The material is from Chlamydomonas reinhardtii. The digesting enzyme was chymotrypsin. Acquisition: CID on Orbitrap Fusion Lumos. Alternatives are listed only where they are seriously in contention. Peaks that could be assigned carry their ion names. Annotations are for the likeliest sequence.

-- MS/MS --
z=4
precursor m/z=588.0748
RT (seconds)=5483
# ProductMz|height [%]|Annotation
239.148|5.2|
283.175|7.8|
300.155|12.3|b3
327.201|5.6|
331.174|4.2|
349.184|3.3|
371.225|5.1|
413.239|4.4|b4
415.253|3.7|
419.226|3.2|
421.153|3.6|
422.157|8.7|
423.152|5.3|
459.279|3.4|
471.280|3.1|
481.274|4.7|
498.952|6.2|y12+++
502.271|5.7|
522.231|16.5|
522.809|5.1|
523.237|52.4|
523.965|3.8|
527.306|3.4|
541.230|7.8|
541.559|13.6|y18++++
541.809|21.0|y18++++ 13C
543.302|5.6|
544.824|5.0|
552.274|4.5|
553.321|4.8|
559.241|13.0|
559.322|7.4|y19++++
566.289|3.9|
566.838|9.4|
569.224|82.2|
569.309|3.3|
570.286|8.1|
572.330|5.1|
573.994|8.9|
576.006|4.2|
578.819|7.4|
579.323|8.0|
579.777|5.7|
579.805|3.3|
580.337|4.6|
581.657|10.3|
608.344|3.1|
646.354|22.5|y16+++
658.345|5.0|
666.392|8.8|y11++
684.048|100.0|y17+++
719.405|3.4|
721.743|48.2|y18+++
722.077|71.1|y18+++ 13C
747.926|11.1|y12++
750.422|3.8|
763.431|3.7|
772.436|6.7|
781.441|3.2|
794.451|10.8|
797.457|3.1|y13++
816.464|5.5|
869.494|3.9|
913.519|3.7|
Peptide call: DAILDDLVYPTEIVGKRIRY
ID confidence: highly likely
Mods: none | Chemical formula: C107H173N27O32 | Monoisotopic mass: 2348.2740 Da | Intensity explained: 44% | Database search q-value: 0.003 | Species: Chlamydomonas reinhardtii | Stretches of unproven order: D5-L7, P10-Y20